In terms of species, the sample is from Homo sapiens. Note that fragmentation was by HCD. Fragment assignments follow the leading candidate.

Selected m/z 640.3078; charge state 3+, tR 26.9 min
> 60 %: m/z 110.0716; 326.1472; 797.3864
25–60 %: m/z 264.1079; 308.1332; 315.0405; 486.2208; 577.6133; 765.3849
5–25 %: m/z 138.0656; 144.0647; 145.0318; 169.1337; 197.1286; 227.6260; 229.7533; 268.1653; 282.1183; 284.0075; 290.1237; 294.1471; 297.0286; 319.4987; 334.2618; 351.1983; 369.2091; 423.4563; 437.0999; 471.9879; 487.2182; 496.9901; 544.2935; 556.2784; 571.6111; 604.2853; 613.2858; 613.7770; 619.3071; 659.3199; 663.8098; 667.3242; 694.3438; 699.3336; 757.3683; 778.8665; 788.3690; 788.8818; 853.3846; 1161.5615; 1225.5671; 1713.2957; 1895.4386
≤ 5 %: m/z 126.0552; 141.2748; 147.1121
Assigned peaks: immonium H (110.0716); y1+ (147.1121); int. PV-CO (169.1337); int. PV (197.1286); int. SGH-H2O (264.1079); int. PVA (268.1653); int. SGH (282.1183); y2+ (294.1471); b3-H2O+ (308.1332); b3+ (326.1472); y4+ (544.2935); y16+++ (577.6133); y11-H2O++ (604.2853); y11++ (613.2858); y5+ (659.3199); y12++ (663.8098); y13-CH4SO++ (667.3242); b7+ (694.3438); y13++ (699.3336); y15-CH4SO++ (765.3849); y15-H2O++ (788.3690); y15-NH3++ (788.8818); y15++ (797.3864); y7+ (853.3846); y11-CH4SO+ (1161.5615); y11+ (1225.5671)
Ranking:
1. STHPVATPTSSGHDHLM[Oxidation]K (firm)
Calculated monoisotopic mass: 1917.9003 Da
Precursor mass error: +0.7 ppm
Protein match: Podocalyxin (PODXL, O00592)
Protein positions: 194-211
Species: Homo sapiens
Residues whose order the peaks leave open: S1-T2, P4-V5, P8-S11, G12-H13, H15-L16